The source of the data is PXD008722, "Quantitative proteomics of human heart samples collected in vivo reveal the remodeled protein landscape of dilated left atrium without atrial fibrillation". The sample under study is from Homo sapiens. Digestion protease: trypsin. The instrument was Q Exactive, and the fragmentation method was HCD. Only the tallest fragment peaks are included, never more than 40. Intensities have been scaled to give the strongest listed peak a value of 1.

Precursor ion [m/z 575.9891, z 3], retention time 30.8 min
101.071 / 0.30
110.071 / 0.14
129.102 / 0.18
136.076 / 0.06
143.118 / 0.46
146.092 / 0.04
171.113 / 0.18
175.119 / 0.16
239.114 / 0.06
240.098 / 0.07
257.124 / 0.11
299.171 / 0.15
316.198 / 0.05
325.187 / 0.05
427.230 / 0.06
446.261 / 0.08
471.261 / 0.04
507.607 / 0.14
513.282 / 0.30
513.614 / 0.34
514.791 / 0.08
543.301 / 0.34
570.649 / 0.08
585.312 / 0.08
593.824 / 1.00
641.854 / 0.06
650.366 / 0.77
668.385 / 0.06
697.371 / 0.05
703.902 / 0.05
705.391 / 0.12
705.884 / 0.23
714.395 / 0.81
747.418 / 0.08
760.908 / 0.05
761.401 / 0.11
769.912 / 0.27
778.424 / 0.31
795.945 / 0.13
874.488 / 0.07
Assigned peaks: 101.07 is immonium Q, 110.07 is immonium H, 136.08 is immonium Y, 143.12 is a2, 171.11 is b2, 175.12 is y1, 257.12 is internal-QQ, 299.17 is b3, 427.23 is b4, 446.26 is y8 2+, 514.79 is y9 2+, 543.30 is y10 2+, 585.31 is y11-NH3 2+, 593.82 is y11 2+, 641.85 is y12-NH3 2+, 650.37 is y12 2+, 705.39 is y13-H2O 2+, 705.88 is y13-NH3 2+, 714.40 is y13 2+, 769.91 is y14-NH3 2+, 778.42 is y14 2+, 874.49 is y8-NH3
Best candidate: GLQQITGHGGLRGYLR (prob. 99%)
Molecular formula: C75H124N26O21
Precursor error: +1.2 ppm
Bonds covered: 8 of 15
Source protein: NADH dehydrogenase [ubiquinone] 1 alpha subcomplex subunit 12 (NDUFA12, Q9UI09)
Species: Homo sapiens
Stretches of unproven order: G1-L2, G9-L15